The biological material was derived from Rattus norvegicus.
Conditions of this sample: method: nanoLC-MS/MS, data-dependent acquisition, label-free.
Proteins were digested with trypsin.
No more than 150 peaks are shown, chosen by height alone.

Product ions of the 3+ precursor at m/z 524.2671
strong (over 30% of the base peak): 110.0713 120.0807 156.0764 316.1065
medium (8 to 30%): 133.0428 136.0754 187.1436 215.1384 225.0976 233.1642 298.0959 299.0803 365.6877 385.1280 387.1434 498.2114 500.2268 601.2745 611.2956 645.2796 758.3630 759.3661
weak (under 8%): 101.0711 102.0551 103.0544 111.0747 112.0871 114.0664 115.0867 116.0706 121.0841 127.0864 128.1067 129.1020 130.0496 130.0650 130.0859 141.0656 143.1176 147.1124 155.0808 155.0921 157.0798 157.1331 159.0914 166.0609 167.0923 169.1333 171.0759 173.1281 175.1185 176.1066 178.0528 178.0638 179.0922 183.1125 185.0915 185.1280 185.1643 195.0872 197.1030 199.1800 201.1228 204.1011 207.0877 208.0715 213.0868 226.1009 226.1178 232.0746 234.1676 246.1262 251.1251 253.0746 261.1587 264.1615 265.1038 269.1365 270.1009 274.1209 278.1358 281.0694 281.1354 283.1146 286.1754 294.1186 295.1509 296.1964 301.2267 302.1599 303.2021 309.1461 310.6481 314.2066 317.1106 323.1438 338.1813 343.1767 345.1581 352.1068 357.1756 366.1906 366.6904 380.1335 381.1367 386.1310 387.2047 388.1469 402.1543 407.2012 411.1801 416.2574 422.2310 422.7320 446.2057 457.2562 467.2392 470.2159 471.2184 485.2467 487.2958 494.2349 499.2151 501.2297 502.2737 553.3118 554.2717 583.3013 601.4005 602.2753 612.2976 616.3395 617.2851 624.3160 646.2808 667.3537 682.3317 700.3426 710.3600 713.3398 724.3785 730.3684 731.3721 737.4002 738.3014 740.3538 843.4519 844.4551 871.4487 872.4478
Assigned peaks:
* 110.0713 = H immonium
* 111.0747 = H immonium iso1
* 120.0807 = F immonium
* 121.0841 = F immonium iso1
* 133.0428 = C(cam) immonium
* 156.0764 = y_1
* 157.0798 = y_1 iso1
* 157.1331 = int. LA-CO
* 173.1281 = int. LS-CO
* 183.1125 = int. LS-H2O
* 185.1280 = int. LA
* 187.1436 = int. TL-CO
* 197.1030 = int. SH-CO
* 201.1228 = int. LS
* 207.0877 = int. SH-H2O
* 215.1384 = int. TL
* 225.0976 = int. SH
* 226.1009 = int. SH iso1
* 232.0746 = int. AC(cam)
* 233.1642 = a_2
* 234.1676 = a_2 iso1
* 246.1262 = int. C(cam)L-CO
* 261.1587 = b_2
* 274.1209 = int. C(cam)L
* 286.1754 = int. TLA
* 296.1964 = int. LVT-H2O
* 298.0959 = y_2-H2O
* 314.2066 = int. LVT
* 316.1065 = y_2
* 317.1106 = y_2 iso1
* 323.1438 = b_5^2
* 338.1813 = int. LSH
* 345.1581 = int. LAC(cam)
* 385.1280 = int. SHC(cam)
* 386.1310 = int. SHC(cam) iso1
* 387.1434 = y_3
* 387.2047 = int. C(cam)LL
* 388.1469 = y_3 iso1
* 411.1801 = int. HC(cam)L
* 446.2057 = int. TLAC(cam)
* 457.2562 = a_4
* 467.2392 = b_4-H2O
* 485.2467 = b_4
* 498.2114 = int. LSHC(cam)
* 499.2151 = int. LSHC(cam) iso1
* 500.2268 = y_4
* 501.2297 = y_4 iso1
* 601.2745 = y_5
* 602.2753 = y_5 iso1
* 617.2851 = a_5
* 645.2796 = b_5
* 646.2808 = b_5 iso1
* 682.3317 = y_6-H2O
* 700.3426 = y_6
* 730.3684 = a_6
* 731.3721 = a_6 iso1
* 740.3538 = b_6-H2O
* 758.3630 = b_6
* 759.3661 = b_6 iso1
* 843.4519 = a_7
* 844.4551 = a_7 iso1
* 871.4487 = b_7
* 872.4478 = b_7 iso1
Best match: FLSHC(cam)LLVTLAC(cam)H (very strong, 99%)
Modifications: carbamidomethylation on C5 and carbamidomethylation on C12; Formula: C70H111N19O18S2; Theoretical neutral mass: 1569.7796 Da; Mass error: -0.1 ppm; Intensity explained: 70%; Backbone bonds with an ion: 10 of 12; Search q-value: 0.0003; Termini: one end was not made by the enzyme; Residues whose order the peaks leave open: F1-L2, S3-H4